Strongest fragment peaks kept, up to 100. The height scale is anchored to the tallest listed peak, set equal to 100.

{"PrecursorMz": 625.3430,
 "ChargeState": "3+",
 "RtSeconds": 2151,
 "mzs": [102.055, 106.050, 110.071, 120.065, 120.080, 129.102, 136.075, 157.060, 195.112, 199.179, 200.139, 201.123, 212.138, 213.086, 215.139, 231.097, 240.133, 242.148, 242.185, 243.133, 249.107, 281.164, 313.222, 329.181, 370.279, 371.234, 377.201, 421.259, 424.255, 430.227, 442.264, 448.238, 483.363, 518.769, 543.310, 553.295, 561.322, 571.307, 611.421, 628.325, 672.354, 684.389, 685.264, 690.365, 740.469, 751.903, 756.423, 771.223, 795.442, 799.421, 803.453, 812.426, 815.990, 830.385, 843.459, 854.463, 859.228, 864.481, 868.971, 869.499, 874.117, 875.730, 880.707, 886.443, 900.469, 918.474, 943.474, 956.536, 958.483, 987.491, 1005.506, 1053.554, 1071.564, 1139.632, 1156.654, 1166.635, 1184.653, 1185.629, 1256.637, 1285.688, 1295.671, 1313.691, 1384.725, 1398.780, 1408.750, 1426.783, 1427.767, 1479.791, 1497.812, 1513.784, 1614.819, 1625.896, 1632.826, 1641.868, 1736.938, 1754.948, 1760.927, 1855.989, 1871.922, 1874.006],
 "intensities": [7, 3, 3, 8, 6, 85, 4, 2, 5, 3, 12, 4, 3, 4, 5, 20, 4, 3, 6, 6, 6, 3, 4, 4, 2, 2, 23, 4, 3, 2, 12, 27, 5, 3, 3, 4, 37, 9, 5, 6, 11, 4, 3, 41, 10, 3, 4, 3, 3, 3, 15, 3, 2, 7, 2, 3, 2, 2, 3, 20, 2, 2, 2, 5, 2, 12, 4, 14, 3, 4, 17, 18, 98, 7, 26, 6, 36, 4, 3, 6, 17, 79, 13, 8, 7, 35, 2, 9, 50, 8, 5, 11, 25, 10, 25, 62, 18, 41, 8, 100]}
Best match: LKKLQEESDLELAKET 0.99
Modifications: none
Molecular formula: C81H140N20O30
Precursor error: +1.5 ppm
Matched intensity: 76%
Bond coverage: 15 of 15
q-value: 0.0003
From protein: Eukaryotic translation initiation factor 3 subunit J (EIF3J, Q0VCU8)
Species: Bos taurus
Residues whose order the peaks leave open: none
Annotated peaks: 102.055 = y(1)-H2O, 120.065 = y(1), 200.139 = int AK, 215.139 = int LE-CO, 231.097 = y(2)-H2O, 242.148 = int LQ, 242.185 = b(2), 243.133 = int LE, 249.107 = y(2), 281.164 = y(5)^2, 313.222 = int LAK, 329.181 = int AKE, 370.279 = b(3), 377.201 = y(3), 430.227 = y(4)-H2O, 442.264 = int ELAK, 448.238 = y(4), 483.363 = b(4), 543.310 = y(5)-H2O, 561.322 = y(5), 611.421 = b(5), 672.354 = y(6)-H2O, 690.365 = y(6), 740.469 = b(6), 803.453 = y(7), 868.971 = b(15)-H2O^2, 869.499 = b(7), 900.469 = y(8)-H2O, 918.474 = y(8), 956.536 = b(8), 987.491 = y(9)-H2O, 1005.506 = y(9), 1053.554 = b(9)-H2O, 1071.564 = b(9), 1156.654 = a(10), 1166.635 = b(10)-H2O, 1184.653 = b(10), 1285.688 = a(11), 1295.671 = b(11)-H2O, 1313.691 = b(11), 1398.780 = a(12), 1408.750 = b(12)-H2O, 1426.783 = b(12), 1479.791 = b(13)-H2O, 1497.812 = b(13), 1614.819 = y(14)-H2O, 1625.896 = b(14), 1632.826 = y(14), 1736.938 = b(15)-H2O, 1754.948 = b(15), 1760.927 = y(15), 1874.006 = precursor

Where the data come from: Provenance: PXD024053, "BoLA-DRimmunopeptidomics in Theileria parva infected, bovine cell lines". Organism: Bos taurus. Data were acquired on peptides that had not been treated with a protease.